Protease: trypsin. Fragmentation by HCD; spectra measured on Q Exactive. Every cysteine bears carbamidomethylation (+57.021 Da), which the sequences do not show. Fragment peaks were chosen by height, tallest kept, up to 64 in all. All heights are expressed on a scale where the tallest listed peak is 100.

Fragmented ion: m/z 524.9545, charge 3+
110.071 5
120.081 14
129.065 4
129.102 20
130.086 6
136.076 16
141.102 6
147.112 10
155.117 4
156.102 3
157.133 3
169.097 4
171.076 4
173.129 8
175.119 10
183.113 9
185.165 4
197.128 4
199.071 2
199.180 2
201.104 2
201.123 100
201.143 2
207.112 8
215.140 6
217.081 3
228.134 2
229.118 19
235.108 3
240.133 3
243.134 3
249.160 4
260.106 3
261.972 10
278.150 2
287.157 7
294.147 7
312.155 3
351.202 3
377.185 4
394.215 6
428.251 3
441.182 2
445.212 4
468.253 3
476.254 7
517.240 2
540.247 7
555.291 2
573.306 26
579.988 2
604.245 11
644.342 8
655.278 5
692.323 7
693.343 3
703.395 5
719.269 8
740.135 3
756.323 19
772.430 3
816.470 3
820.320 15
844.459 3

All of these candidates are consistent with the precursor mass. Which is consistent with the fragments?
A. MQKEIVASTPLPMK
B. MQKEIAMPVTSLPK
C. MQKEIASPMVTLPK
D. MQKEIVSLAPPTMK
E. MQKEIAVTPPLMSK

MQKEIVSLAPPTMK, choice D.

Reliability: 99%
Peak assignments: 573.306 y5 | 129.102 y1-H2O | 147.112 y1 | 644.342 y6 | 476.254 y4 | 287.157 y5^2 | 130.086 y1-NH3 | 260.106 b2 | 844.459 y8 | 555.291 y5-H2O | 278.150 y2 | 517.240 b4
Probable co-eluting peptide: DLTDYM[Oxidation]M[Oxidation]K (2+), giving 229.118 b2 | 294.147 y2 | 441.182 y3 | 604.245 y4 | 719.269 y5 | 820.320 y6